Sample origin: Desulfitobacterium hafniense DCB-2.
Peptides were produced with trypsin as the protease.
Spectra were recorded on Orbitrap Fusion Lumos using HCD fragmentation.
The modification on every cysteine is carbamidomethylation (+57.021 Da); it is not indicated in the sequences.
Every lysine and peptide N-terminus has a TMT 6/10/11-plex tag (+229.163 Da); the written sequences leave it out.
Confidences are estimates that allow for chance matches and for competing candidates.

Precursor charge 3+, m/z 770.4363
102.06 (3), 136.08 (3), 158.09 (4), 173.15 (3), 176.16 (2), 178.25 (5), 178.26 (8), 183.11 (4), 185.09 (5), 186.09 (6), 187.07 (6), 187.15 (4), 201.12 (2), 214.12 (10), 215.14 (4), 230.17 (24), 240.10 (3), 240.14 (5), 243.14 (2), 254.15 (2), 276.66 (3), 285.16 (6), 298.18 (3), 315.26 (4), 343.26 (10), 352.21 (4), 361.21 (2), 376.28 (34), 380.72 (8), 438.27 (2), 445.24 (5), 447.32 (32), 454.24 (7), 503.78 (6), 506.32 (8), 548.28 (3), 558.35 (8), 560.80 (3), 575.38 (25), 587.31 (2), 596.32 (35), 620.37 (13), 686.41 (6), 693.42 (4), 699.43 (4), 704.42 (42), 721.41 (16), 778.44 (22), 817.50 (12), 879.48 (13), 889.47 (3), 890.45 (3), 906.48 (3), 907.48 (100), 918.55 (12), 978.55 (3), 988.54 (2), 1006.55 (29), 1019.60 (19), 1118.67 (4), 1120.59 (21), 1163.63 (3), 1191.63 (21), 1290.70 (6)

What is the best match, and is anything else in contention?
  IYNTGEVNAVTTIEQAK | high, 99%

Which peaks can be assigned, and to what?
mz,ion
102.06,imm E
136.08,imm Y
158.09,int NA-CO
183.11,int VT-H2O
186.09,int NA
187.07,int GE
187.15,int TI-CO
201.12,int VT
214.12,int VN
215.14,int TI
230.17,intact tag
243.14,int IE
285.16,int VNA
315.26,a1
343.26,b1
376.28,y1
447.32,y2
506.32,b2
558.35,y3-NH3
575.38,y3
620.37,b3
686.41,y4-H2O
693.42,a4
704.42,y4
721.41,b4
778.44,b5
817.50,y5
879.48,a6
889.47,b6-H2O
890.45,b6-NH3
907.48,b6
918.55,y6
978.55,a7
988.54,b7-H2O
1006.55,b7
1019.60,y7
1118.67,y8
1120.59,b8
1163.63,a9
1191.63,b9
1290.70,b10

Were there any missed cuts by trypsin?
The peptide contains none.

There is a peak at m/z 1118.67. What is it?
The peak at m/z 1118.67 is the ion y8, which here means the last 8 residues (VTTIEQAK), charge 1+.

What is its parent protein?
ABC transporter substrate-binding protein (Dhaf_1947, B8FR72), residues 171 to 187.

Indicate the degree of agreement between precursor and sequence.
The theoretical m/z is 770.4300, which gives an error of +8.2 ppm.